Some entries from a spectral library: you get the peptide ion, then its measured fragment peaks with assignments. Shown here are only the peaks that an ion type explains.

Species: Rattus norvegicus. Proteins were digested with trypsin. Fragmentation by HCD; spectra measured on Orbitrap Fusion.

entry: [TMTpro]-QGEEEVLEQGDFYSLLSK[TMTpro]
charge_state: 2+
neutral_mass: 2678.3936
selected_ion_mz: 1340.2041
|| peak_mz || rel_int || ion ||
|| 120.081 || 8 || immonium F ||
|| 305.214 || 53 || tag ion ||
|| 405.278 || 14 || a1 ||
|| 433.273 || 56 || b1 ||
|| 451.320 || 89 || y1 ||
|| 490.294 || 14 || b2 ||
|| 538.352 || 100 || y2 ||
|| 591.341 || 7 || a3 ||
|| 619.337 || 27 || b3 ||
|| 651.436 || 40 || y3 ||
|| 720.384 || 10 || a4 ||
|| 748.379 || 34 || b4 ||
|| 764.519 || 25 || y4 ||
|| 849.427 || 20 || a5 ||
|| 851.551 || 35 || y5 ||
|| 877.422 || 77 || b5 ||
|| 948.496 || 22 || a6 ||
|| 976.489 || 71 || b6 ||
|| 1014.613 || 18 || y6 ||
|| 1089.573 || 40 || b7 ||
|| 1161.682 || 15 || y7 ||
|| 1218.616 || 25 || b8 ||
|| 1333.730 || 12 || y9 ||
|| 1346.681 || 10 || b9 ||
|| 1518.716 || 9 || b11 ||
Certainty: 99%